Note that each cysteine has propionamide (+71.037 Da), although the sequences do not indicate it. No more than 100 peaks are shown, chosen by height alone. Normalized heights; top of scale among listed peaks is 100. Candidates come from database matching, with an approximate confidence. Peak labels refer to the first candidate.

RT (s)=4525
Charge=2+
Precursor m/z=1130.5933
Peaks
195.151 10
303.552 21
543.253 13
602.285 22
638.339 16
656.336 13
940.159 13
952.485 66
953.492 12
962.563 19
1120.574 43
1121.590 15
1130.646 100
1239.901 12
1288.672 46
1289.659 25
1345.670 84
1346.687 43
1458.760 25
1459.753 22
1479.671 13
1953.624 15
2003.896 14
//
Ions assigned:
1345.670	y15
952.485	y10
1288.672	y14
1120.574	y12
1458.760	y16
602.285	y6
1459.753	y16 isotope
656.336	b6-H2O
543.253	b5-H2O
953.492	y10 isotope
Top hit: SLWSSLQLGPAPAPPGVGSPEGR
Reliability: 90%
PTMs: none | Monoisotopic mass: 2259.1648 Da | Share of listed intensity explained: 52% | Backbone bonds with an ion: 6 of 22 | Organism: Bos taurus | Measured neutral mass: 2259.172 Da

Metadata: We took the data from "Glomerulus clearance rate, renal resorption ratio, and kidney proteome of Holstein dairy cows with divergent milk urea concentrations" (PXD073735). The sample was taken from Bos taurus. Sample details: strain: German Holstein; material: kidney cortex and medulla; medium: total mixed ration, 15% crude protein. Proteins were digested with trypsin. Which instrument? Q Exactive HF.